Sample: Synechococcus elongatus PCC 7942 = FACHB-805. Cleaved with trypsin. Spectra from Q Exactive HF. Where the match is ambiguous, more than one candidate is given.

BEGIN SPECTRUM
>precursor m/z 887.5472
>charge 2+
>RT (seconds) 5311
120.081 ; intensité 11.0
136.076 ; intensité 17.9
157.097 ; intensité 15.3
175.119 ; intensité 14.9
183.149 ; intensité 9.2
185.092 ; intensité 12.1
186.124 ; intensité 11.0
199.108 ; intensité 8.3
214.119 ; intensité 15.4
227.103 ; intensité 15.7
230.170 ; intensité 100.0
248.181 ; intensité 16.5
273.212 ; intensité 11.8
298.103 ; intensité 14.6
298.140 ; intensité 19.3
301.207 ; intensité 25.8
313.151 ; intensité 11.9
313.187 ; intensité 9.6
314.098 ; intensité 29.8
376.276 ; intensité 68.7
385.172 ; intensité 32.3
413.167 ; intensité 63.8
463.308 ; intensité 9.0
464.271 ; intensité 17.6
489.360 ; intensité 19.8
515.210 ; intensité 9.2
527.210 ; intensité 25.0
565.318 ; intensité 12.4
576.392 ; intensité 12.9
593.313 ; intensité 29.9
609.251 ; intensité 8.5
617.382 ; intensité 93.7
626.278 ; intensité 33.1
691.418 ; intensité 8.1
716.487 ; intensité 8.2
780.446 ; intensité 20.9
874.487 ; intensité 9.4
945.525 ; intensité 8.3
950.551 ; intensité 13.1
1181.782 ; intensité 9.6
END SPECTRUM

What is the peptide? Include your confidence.
[TMT6plex]-AYEPLAALNLLK[TMT6plex]
Match confidence: 99%

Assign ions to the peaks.
376.276 = y1 | 489.360 = y2 | 716.487 = y4 | 1181.782 = y9 | 301.207 = b1 | 464.271 = b2 | 593.313 = b3 | 874.487 = b6 | 945.525 = b7 | 273.212 = a1 | 565.318 = a3 | 136.076 = Y immonium | 230.170 = cleaved tag

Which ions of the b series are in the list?
b1, b2, b3, b6 and b7.

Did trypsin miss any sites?
No site was missed.

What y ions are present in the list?
y1, y2, y4 and y9.

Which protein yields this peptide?
Large ribosomal subunit protein uL1 (rplA, Q31QK4), residues 20 to 31 (shared; other genes: 1).